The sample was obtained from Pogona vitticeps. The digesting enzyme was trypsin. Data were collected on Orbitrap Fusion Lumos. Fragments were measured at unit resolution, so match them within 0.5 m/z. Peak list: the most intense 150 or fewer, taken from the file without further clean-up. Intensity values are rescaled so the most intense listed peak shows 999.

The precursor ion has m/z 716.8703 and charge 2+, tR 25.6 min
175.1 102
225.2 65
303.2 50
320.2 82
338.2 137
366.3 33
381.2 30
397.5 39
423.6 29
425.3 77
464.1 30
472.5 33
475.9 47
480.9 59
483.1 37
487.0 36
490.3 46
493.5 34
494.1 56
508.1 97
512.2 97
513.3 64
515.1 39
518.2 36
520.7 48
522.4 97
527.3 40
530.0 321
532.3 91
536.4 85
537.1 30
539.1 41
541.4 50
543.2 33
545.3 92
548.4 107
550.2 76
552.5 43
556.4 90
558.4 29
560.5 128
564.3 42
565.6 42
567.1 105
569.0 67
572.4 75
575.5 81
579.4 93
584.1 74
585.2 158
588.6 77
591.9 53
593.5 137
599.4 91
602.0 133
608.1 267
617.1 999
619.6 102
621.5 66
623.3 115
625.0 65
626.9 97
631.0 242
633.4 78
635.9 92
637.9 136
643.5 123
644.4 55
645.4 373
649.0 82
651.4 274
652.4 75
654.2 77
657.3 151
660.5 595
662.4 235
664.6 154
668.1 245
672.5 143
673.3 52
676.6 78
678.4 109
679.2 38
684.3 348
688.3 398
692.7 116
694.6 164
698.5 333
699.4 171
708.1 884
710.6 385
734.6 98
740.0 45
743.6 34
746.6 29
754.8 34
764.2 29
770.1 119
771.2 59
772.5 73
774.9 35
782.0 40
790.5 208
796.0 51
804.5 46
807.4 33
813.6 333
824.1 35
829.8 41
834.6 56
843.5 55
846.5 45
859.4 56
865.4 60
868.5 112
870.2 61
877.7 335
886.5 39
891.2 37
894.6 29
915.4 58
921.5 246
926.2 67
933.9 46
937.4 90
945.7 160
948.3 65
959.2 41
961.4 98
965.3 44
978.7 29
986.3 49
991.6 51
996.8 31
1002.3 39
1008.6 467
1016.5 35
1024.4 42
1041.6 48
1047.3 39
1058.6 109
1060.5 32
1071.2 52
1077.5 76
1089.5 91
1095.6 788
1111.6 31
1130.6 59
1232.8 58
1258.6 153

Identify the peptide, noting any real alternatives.
ISHSSMQGSSKKR
ID confidence: 0.99
Competing matches: nothing close

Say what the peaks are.
| m/z | ion |
|---|---|
| 175.1 | y1 |
| 303.2 | y2 |
| 662.4 | y6 |
| 790.5 | y7 |
| 921.5 | y8 |
| 1008.6 | y9 |
| 1095.6 | y10 |
| 548.4 | y10(2+) |
| 617.1 | y11(2+) |
| 660.5 | y12(2+) |
| 338.2 | b3 |
| 425.3 | b4 |
| 512.2 | b5 |
| 915.4 | b9 |
| 1130.6 | b11 |
| 1258.6 | b12 |
| 645.4 | y6-NH3 |
| 772.5 | y7-H2O |
| 991.6 | y9-NH3 |
| 320.2 | b3-H2O |
| 708.1 | precursor-H2O(2+) |

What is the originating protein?
Lamin isoform X1 (LMNA, A0ABM5F3T8), residues 483 to 495.

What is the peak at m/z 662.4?
The peak at m/z 662.4 belongs to y6, i.e. the last 6 residues (GSSKKR), charge 1+.

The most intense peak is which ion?
m/z 617.1 = y11(2+); the last 11 residues (HSSMQGSSKKR), charge 2+.

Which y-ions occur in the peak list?
y1, y2, y6, y7, y8, y9, y10, y11 and y12.